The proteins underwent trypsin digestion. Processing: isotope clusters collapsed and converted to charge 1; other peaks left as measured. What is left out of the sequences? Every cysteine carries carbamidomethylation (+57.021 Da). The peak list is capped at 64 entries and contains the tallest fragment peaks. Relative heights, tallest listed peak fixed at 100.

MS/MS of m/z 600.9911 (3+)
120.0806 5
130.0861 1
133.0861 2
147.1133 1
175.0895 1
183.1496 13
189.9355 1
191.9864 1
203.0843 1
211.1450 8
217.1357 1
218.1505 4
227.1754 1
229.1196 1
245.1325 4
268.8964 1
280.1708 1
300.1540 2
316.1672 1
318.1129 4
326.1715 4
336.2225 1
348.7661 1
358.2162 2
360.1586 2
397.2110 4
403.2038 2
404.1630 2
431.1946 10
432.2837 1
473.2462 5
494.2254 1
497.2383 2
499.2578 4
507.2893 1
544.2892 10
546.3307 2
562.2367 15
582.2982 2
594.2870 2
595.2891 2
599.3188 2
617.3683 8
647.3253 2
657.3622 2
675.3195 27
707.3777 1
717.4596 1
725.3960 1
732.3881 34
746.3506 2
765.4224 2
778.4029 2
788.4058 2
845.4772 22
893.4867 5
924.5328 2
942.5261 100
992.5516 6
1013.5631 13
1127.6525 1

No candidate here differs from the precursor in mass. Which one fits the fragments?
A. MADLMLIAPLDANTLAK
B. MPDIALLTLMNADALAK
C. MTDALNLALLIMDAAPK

A
Per candidate, the matched b and y ions number 16 for A, 2 for B and 1 for C.

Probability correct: 99%
What each peak is: y1-NH3 = 130.0861, y1 = 147.1133, a2 = 175.0895, int. PL-CO = 183.1496, b2 = 203.0843, int. PL = 211.1450, int. LM-CO = 217.1357, y2 = 218.1505, int. LI = 227.1754, int. DL = 229.1196, int. LM = 245.1325, int. ADL = 300.1540, b3 = 318.1129, int. PLD = 326.1715, int. LML = 358.2162, int. DLM = 360.1586, int. APLD = 397.2110, a4 = 403.2038, b4 = 431.1946, y4 = 432.2837, int. DLML = 473.2462, y10(2+) = 507.2893, y5 = 546.3307, b5 = 562.2367, y6 = 617.3683, a6 = 647.3253, b6 = 675.3195, y7 = 732.3881, b7 = 788.4058, y8 = 845.4772, y9-H2O = 924.5328, y9 = 942.5261, y10 = 1013.5631